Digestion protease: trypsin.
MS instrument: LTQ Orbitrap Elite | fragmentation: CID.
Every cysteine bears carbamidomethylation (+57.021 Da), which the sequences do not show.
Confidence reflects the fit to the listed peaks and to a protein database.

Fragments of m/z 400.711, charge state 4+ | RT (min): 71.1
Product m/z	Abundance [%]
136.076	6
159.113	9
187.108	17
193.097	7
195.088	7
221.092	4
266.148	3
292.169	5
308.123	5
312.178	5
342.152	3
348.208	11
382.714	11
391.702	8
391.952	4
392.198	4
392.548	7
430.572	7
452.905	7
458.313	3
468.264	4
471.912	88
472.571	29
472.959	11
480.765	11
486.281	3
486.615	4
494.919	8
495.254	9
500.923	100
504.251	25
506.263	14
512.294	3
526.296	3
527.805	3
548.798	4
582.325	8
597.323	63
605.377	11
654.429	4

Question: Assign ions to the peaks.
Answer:
y2: 312.18
y4: 512.29
y5²⁺: 292.17
y9²⁺: 548.80
y10²⁺: 597.32
y11³⁺: 452.91
y12³⁺: 471.91
y13³⁺: 500.92
b2: 187.11
a2: 159.11
internal-GY-CO: 193.10
internal-GY: 221.09
internal-SGY: 308.12
imm(Y): 136.08

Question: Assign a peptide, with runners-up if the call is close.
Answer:
1. VSGYPERVEASLHR	confident